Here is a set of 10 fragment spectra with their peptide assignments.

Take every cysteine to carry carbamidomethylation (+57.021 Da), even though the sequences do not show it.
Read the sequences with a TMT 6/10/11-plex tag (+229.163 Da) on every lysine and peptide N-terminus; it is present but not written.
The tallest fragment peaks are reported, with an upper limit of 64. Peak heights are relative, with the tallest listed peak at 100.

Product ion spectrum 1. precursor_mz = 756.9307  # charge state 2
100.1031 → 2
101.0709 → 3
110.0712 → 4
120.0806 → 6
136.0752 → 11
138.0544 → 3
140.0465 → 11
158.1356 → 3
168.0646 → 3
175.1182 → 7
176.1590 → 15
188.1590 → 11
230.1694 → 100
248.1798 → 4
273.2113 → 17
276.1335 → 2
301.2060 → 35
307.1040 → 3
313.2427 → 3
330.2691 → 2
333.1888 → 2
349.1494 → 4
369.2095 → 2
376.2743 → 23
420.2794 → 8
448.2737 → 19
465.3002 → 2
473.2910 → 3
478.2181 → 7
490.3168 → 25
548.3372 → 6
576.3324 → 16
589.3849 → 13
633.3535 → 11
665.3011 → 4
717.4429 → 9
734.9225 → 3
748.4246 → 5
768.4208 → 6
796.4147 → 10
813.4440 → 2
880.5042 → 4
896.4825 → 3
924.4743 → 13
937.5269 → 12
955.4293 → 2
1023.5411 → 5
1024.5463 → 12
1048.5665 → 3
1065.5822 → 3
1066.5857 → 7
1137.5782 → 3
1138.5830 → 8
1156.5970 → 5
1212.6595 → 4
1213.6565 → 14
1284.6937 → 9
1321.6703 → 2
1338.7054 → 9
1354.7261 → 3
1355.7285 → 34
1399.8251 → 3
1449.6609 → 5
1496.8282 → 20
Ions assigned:
immonium Q	101.0709
immonium F	120.0806
immonium Y	136.0752
intact tag	230.1694
a1	273.2113
internal-FQ	276.1335
b1	301.2060
internal-QGY	349.1494
y1	376.2743
a2	420.2794
b2	448.2737
y2-17	473.2910
y2	490.3168
a3	548.3372
b3	576.3324
y3	589.3849
b4	633.3535
y4	717.4429
a5	768.4208
b5	796.4147
y5	880.5042
a6	896.4825
b6	924.4743
y6	937.5269
b7	1023.5411
y7-17	1048.5665
y7	1065.5822
b8	1137.5782
y8	1212.6595
Possible peptides:
* AFQGYQVNK | very high, 99%
PTMs: only the fixed ones
Chemical formula: C64[13C]8H111N15[15N]2O18
Precursor mass error: -2.2 ppm
Cleavages seen: 8 of 8
Neutral mass: 1511.847 Da
Stretches of unproven order: none

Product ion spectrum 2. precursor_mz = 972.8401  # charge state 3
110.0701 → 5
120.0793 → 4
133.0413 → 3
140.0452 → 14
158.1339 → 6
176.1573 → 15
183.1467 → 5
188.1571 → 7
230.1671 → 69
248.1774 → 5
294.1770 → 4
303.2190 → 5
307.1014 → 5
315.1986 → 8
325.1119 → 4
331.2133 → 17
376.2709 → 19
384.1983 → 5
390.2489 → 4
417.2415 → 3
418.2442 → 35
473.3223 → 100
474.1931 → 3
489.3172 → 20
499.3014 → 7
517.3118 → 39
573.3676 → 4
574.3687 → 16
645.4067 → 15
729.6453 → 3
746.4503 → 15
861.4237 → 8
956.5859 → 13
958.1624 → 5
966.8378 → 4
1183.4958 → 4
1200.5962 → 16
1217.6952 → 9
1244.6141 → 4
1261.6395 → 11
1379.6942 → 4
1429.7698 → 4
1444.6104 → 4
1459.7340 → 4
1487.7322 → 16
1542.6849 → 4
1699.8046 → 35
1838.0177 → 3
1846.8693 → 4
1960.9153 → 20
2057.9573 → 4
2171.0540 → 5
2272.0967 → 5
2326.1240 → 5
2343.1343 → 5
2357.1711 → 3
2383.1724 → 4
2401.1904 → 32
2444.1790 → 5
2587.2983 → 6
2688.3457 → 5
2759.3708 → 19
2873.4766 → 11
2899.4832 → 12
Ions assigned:
immonium F	120.0793
immonium C(cam)	133.0413
intact tag	230.1671
a1	303.2190
b1	331.2133
y1	376.2709
a2	390.2489
b2	418.2442
y2	473.3223
internal-PDFN	474.1931
a3	489.3172
b3-18	499.3014
b3	517.3118
y3	574.3687
y4	645.4067
y5	746.4503
b6	861.4237
y7	956.5859
precursor-18^3+	966.8378
y19^2+	1200.5962
y9	1217.6952
b9-17	1244.6141
b9	1261.6395
y11	1429.7698
a11	1459.7340
b11	1487.7322
b13	1699.8046
b14	1846.8693
b15	1960.9153
b16	2057.9573
b17	2171.0540
b18	2272.0967
b19-17	2326.1240
b19	2343.1343
y19-17	2383.1724
b20	2444.1790
Possible peptides:
* TSVPSCPFRPEPDFNPLTATPK | very high, 99%
PTMs: only the fixed ones
Chemical formula: C126[13C]8H208N30[15N]2O38S
Precursor mass error: -9.3 ppm
Cleavages seen: 15 of 21
Neutral mass: 2915.498 Da
Stretches of unproven order: P4-C6, P7-R9, P10-E11, P12-D13

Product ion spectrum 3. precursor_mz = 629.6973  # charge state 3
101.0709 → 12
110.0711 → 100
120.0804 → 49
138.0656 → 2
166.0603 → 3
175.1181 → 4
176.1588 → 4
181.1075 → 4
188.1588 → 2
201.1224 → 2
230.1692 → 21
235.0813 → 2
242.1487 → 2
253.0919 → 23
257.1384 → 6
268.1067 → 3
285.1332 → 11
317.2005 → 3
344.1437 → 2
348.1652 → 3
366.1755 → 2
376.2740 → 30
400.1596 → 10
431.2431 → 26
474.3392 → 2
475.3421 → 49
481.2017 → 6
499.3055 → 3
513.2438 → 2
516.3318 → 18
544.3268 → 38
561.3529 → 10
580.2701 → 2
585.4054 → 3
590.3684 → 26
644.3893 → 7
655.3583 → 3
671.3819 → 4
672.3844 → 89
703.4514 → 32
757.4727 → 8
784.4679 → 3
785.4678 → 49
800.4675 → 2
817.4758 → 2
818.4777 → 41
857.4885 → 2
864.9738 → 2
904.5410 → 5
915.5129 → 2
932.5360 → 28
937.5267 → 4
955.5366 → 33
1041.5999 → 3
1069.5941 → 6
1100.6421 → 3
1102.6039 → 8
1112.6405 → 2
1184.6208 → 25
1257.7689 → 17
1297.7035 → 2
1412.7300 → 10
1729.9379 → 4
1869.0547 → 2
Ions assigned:
immonium Q	101.0709
immonium H	110.0711
immonium F	120.0804
intact tag	230.1692
internal-IQ	242.1487
internal-HD	253.0919
internal-FH-28	257.1384
internal-FH	285.1332
b1	317.2005
internal-DLD	344.1437
internal-HDL	366.1755
y1	376.2740
internal-FHD	400.1596
b2	431.2431
y2	475.3421
internal-HDLD	481.2017
internal-IFHD	513.2438
a3	516.3318
b3	544.3268
y3	590.3684
a4	644.3893
b4-17	655.3583
b4	672.3844
y4	703.4514
a5	757.4727
b5	785.4678
y5-18	800.4675
y5	818.4777
a6	904.5410
b6-17	915.5129
b6	932.5360
y6-18	937.5267
y6	955.5366
a7	1041.5999
b7	1069.5941
y7	1102.6039
b8	1184.6208
b9	1297.7035
b10	1412.7300
Possible peptides:
* SNIQIFHDLDVK | very high, 99%
PTMs: only the fixed ones
Chemical formula: C80[13C]8H141N19[15N]2O24
Precursor mass error: +1.8 ppm
Cleavages seen: 11 of 11
Neutral mass: 1886.070 Da
Stretches of unproven order: none

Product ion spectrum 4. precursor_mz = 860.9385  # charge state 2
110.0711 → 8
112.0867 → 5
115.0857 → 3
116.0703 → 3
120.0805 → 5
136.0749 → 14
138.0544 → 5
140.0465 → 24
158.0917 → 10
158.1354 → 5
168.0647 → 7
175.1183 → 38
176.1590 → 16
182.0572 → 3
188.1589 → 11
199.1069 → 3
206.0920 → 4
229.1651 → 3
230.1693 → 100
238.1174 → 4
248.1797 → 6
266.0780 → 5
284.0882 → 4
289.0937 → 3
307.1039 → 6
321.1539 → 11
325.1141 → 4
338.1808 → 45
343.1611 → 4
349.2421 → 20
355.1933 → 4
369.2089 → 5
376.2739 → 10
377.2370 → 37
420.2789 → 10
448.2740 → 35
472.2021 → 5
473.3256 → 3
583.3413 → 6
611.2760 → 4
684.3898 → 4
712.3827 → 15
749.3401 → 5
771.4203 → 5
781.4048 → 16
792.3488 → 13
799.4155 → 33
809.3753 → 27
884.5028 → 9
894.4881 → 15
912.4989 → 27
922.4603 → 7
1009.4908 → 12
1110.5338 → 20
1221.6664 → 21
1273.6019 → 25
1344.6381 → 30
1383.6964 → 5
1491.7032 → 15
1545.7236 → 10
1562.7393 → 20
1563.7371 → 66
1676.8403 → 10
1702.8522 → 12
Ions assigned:
immonium R-17	112.0867
immonium F	120.0805
immonium Y	136.0749
y1-17	158.0917
y1	175.1183
internal-PT	199.1069
intact tag	230.1693
y2-17	321.1539
y2	338.1808
internal-PTGS	343.1611
a1	349.2421
internal-LPTG	369.2089
b1	377.2370
a2	420.2789
b2	448.2740
internal-PTGSE	472.2021
a3	583.3413
y5	611.2760
a4	684.3898
b4	712.3827
a5	771.4203
b5-18	781.4048
y7-17	792.3488
b5	799.4155
y7	809.3753
a6	884.5028
b6-18	894.4881
b6	912.4989
y8	922.4603
y9	1009.4908
y10	1110.5338
y11	1273.6019
y12	1344.6381
b11	1383.6964
Possible peptides:
* FAYTSLPTGSEYR | very high, 99%
PTMs: only the fixed ones
Chemical formula: C76[13C]4H118N17[15N]O24
Precursor mass error: -2.7 ppm
Cleavages seen: 9 of 12
Neutral mass: 1719.862 Da
Stretches of unproven order: P7-T8, G9-E11

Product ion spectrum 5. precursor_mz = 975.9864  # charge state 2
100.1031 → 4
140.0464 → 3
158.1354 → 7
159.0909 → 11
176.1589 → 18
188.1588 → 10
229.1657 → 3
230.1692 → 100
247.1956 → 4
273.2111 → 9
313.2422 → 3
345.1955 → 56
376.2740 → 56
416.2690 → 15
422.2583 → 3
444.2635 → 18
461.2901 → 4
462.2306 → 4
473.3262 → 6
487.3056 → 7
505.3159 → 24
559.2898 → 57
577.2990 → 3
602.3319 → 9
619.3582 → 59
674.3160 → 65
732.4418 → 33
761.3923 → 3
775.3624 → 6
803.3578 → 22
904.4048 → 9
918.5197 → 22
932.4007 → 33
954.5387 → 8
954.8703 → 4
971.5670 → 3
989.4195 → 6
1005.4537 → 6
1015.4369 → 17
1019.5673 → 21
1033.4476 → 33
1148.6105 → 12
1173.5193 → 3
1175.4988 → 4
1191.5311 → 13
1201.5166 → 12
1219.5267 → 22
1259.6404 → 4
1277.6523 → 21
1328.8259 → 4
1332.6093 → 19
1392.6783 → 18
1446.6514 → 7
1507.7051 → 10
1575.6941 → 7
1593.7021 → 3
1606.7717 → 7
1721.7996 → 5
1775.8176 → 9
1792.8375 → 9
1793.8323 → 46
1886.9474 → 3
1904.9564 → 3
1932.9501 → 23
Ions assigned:
immonium W	159.0909
intact tag	230.1692
b1	345.1955
y1	376.2740
a2	416.2690
b2	444.2635
y2-18	487.3056
y2	505.3159
b3	559.2898
y3-17	602.3319
y3	619.3582
b4	674.3160
y4	732.4418
a5	775.3624
b5	803.3578
a6	904.4048
y5	918.5197
b6	932.4007
a7	1005.4537
b7-18	1015.4369
y6	1019.5673
b7	1033.4476
y7	1148.6105
a8	1191.5311
b8-18	1201.5166
b8	1219.5267
y8-18	1259.6404
y8	1277.6523
b9	1332.6093
y9	1392.6783
b10	1446.6514
y10	1507.7051
b11	1575.6941
y11	1606.7717
Possible peptides:
* DVDDEETWINEK | very high, 99%
PTMs: only the fixed ones
Chemical formula: C79[13C]8H133N17[15N]2O31
Precursor mass error: -2.1 ppm
Cleavages seen: 11 of 11
Neutral mass: 1949.958 Da
Stretches of unproven order: none

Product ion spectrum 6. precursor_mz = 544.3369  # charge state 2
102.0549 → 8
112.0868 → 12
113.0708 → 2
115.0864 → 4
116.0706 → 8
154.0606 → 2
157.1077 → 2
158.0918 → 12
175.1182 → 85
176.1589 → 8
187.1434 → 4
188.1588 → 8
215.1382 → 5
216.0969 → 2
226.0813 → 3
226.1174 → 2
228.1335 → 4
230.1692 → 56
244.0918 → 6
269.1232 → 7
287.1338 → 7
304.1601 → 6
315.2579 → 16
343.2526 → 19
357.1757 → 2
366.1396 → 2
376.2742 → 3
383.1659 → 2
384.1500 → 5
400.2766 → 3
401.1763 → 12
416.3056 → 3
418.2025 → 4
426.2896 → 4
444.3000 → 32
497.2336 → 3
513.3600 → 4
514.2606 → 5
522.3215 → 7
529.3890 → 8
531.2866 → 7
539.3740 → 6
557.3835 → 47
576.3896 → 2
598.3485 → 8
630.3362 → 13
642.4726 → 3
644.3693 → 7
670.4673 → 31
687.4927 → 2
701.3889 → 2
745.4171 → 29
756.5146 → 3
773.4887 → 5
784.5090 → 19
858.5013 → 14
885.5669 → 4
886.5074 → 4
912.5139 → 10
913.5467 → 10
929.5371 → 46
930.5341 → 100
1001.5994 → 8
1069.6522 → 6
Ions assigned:
immonium E	102.0549
immonium R-17	112.0868
y1-18	157.1077
y1-17	158.0918
y1	175.1182
internal-TI-28	187.1434
internal-TI	215.1382
internal-NE-28	216.0969
internal-NE-18	226.0813
internal-LN	228.1335
intact tag	230.1692
internal-NE	244.0918
y2-17	287.1338
y2	304.1601
a1	315.2579
b1	343.2526
internal-LNE	357.1757
y3-17	401.1763
a2	416.3056
y3	418.2025
b2-18	426.2896
b2	444.3000
y4-17	514.2606
a3	529.3890
y4	531.2866
b3-18	539.3740
b3	557.3835
a4	642.4726
y5	644.3693
b4	670.4673
y6	745.4171
a5	756.5146
b5	784.5090
b6	913.5467
Possible peptides:
* LTILNER | very high, 99%
PTMs: only the fixed ones
Chemical formula: C45[13C]4H87N12[15N]O14
Precursor mass error: -0.7 ppm
Cleavages seen: 6 of 6
Neutral mass: 1086.659 Da
Stretches of unproven order: none

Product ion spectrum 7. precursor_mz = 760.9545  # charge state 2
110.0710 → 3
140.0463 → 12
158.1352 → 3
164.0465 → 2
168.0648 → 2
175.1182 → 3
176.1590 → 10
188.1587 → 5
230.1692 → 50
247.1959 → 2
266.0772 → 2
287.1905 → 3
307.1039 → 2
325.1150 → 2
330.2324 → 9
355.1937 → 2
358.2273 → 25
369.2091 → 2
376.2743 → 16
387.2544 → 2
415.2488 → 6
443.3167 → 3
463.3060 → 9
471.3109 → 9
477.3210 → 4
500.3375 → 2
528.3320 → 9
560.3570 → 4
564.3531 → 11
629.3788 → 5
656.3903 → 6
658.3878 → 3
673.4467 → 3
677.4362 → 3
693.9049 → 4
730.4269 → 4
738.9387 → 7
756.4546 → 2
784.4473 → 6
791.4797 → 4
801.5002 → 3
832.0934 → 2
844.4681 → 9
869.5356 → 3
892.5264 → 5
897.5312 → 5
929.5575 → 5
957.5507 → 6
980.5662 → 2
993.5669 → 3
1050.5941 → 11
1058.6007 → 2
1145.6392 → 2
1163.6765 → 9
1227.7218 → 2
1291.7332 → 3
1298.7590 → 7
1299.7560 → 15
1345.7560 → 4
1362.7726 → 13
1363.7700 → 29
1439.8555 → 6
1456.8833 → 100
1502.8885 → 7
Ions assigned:
intact tag	230.1692
a1	330.2324
b1	358.2273
y1	376.2743
a2	443.3167
y2	463.3060
b2	471.3109
a3	500.3375
b3	528.3320
y3	564.3531
b4	629.3788
y4	677.4362
b5	730.4269
y5	791.4797
b6	844.4681
y6	892.5264
a7	929.5575
b7	957.5507
y7	993.5669
y8	1050.5941
b8	1058.6007
b9	1145.6392
y9	1163.6765
Possible peptides:
* QLGTTNITSK | very high, 99%
PTMs: only the fixed ones
Chemical formula: C60[13C]8H119N15[15N]2O21
Precursor mass error: -2.0 ppm
Cleavages seen: 9 of 9
Neutral mass: 1519.894 Da
Stretches of unproven order: none

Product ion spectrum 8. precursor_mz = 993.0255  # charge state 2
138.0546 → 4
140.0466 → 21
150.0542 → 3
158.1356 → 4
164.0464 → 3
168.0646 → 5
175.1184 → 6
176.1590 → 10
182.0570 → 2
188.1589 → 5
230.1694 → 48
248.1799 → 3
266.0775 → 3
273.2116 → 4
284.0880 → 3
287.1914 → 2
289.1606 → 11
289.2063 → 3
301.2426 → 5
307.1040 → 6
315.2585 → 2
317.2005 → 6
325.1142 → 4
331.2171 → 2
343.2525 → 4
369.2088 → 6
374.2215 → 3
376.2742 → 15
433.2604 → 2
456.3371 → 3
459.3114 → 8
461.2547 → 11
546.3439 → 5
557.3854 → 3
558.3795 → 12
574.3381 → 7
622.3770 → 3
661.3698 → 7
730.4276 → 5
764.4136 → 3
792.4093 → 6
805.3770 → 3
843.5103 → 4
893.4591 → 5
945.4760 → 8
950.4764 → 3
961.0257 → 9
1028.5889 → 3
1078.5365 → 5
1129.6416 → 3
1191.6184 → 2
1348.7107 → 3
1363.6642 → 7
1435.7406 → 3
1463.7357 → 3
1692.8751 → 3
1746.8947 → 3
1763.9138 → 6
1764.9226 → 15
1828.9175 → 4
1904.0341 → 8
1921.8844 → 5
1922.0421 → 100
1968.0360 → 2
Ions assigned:
intact tag	230.1694
a1	289.2063
b1	317.2005
b2	374.2215
y1	376.2742
a3	433.2604
y2-64	459.3114
b3	461.2547
a4	546.3439
y3-64	558.3795
b4	574.3381
y3	622.3770
b5	661.3698
y5-64	730.4276
a6	764.4136
b6	792.4093
y6-64	843.5103
b7	893.4591
b8	950.4764
precursor-64^2+	961.0257
y8-64	1028.5889
b9	1078.5365
y9-64	1129.6416
b10	1191.6184
b12	1363.6642
Possible peptides:
* SGSLSMTGQLGDVM[Oxidation]K | very high, 99%
PTMs: oxidation on M14
Chemical formula: C77[13C]8H147N19[15N]2O28S2
Precursor mass error: -0.5 ppm
Cleavages seen: 12 of 14
Neutral mass: 1984.036 Da
Stretches of unproven order: G11-D12, V13-M14

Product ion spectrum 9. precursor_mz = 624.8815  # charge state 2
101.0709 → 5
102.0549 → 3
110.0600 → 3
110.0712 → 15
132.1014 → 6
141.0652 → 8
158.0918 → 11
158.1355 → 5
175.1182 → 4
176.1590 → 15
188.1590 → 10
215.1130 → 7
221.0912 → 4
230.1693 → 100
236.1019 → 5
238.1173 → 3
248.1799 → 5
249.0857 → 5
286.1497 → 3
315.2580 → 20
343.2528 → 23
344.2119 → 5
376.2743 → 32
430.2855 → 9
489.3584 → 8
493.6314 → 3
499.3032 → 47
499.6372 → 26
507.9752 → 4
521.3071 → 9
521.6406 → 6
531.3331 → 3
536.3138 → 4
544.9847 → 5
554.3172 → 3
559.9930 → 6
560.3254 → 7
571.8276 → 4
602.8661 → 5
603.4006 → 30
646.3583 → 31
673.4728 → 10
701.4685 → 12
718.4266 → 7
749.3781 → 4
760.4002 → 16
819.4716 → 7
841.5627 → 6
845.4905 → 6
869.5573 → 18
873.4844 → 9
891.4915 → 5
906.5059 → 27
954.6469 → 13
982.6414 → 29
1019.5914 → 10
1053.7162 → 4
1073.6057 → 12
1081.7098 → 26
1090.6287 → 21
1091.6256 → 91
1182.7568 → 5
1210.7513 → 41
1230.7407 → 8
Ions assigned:
intact tag	230.1693
a1	315.2580
b1	343.2528
y1	376.2743
b2	430.2855
y2	489.3584
b3	531.3331
y3	603.4006
b4	646.3583
y4	718.4266
b5	760.4002
y5	819.4716
a6	845.4905
b6	873.4844
y6	906.5059
Possible peptides:
* LSTDNLK | very high, 99%
PTMs: only the fixed ones
Chemical formula: C49[13C]8H99N11[15N]2O17
Precursor mass error: -0.5 ppm
Cleavages seen: 6 of 6
Neutral mass: 1247.748 Da
Stretches of unproven order: none

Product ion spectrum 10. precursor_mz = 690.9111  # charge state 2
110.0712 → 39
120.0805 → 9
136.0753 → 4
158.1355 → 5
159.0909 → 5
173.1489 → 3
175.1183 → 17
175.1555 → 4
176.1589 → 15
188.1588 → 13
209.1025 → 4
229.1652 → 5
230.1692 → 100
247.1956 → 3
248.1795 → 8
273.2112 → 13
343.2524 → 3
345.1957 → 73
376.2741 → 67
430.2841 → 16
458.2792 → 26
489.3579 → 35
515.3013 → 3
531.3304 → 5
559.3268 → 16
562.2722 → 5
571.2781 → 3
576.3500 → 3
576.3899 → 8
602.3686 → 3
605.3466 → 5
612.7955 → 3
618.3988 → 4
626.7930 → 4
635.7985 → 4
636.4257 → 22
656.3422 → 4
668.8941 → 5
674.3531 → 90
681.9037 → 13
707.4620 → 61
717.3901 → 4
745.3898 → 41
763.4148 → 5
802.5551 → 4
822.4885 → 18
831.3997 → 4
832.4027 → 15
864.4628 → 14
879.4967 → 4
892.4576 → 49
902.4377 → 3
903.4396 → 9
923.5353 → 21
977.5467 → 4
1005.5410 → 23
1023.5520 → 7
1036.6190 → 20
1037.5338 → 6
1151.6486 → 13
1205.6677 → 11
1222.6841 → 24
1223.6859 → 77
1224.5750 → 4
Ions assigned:
immonium F	120.0805
intact tag	230.1692
b1	345.1957
y1	376.2741
a2	430.2841
b2	458.2792
y2	489.3579
a3	531.3304
b3	559.3268
y3	636.4257
b4-18	656.3422
b4	674.3531
precursor-18^2+	681.9037
y4	707.4620
a5	717.3901
b5	745.3898
y5	822.4885
a6	864.4628
b6	892.4576
y6	923.5353
a7	977.5467
b7	1005.5410
y7	1036.6190
Possible peptides:
* DLTDAFLK | very high, 99%
PTMs: only the fixed ones
Chemical formula: C58[13C]8H107N11[15N]2O18
Precursor mass error: +0.7 ppm
Cleavages seen: 7 of 7
Neutral mass: 1379.808 Da
Stretches of unproven order: none

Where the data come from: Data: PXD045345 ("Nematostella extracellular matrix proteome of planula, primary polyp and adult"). The sample is from Nematostella vectensis. Proteins were subjected to digestion with trypsin. Analysis was carried out on Q Exactive.